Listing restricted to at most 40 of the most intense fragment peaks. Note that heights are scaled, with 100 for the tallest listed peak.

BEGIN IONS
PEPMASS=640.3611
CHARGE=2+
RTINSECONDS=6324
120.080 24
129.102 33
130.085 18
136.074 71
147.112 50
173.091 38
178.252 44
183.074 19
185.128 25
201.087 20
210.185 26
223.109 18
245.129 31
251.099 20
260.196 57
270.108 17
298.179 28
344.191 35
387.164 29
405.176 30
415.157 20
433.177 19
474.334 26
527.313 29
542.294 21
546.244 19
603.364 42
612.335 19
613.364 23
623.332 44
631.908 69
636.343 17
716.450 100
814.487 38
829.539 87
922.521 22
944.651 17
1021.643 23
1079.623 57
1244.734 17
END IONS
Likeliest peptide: EASYLLETILK
Certainty: 99%
Mods: none
Chemical formula: C59H98N12O19
Error: +0.4 ppm
Explained intensity: 52%
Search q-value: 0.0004
Precursor neutral mass: 1278.708 Da
Order not fixed by the main ion series: E1-A2, S3-Y4, T8-I9
Identified fragments: y1 +K at 147.112, y2 +L at 260.196, y4 +TI at 474.334, y5 +E at 603.364, y6 +L at 716.450, y7 +L at 829.539, y9 +SY at 1079.623, b2 +EA at 201.087, y1-18 at 129.102, y1-17 at 130.085, b2-18 at 183.074, b3-18 at 270.108, b4-18 at 433.177, b5-18 at 546.244, a2 at 173.091, int. SY at 251.099, immonium Y at 136.074

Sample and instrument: Sample conditions: organism: Saccharomyces cerevisiae. The proteins underwent trypsin digestion. Acquired with HCD fragmentation.